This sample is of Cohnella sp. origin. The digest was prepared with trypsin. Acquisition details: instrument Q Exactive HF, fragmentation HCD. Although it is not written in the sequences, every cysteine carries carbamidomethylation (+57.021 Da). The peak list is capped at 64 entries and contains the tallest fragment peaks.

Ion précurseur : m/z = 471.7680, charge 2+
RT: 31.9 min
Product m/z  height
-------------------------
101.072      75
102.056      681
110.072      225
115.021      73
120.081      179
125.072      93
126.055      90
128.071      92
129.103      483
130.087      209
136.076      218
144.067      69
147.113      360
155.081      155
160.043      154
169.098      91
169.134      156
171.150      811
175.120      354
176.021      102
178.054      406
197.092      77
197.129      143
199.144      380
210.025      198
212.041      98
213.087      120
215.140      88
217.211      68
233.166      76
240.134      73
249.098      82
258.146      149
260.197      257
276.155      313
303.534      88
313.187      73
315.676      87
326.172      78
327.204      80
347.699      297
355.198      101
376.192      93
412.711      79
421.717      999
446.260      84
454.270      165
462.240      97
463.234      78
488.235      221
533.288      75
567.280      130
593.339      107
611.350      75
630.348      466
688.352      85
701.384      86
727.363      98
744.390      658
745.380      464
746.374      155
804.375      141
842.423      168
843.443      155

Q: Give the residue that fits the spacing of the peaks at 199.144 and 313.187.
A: The gap comes to 114.043. The residue that fits is asparagine (N), residue mass 114.043.

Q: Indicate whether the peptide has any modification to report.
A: No, none to report.

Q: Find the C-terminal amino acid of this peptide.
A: Lysine [K].

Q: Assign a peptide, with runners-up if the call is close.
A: VVNPSGLEK, probability 0.99

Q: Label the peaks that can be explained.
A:
| m/z | ion |
|---|---|
| 102.056 | immonium E |
| 129.103 | y1-H2O+ |
| 130.087 | y1-NH3+ |
| 147.113 | y1+ |
| 171.150 | a2+ |
| 199.144 | b2+ |
| 258.146 | y2-H2O+ |
| 276.155 | y2+ |
| 313.187 | b3+ |
| 315.676 | y6++ |
| 355.198 | internal PSGL |
| 446.260 | y4+ |
| 533.288 | y5+ |
| 630.348 | y6+ |
| 727.363 | y7-NH3+ |
| 744.390 | y7+ |

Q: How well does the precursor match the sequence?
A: +3.4 ppm, based on a calculated m/z of 471.7664.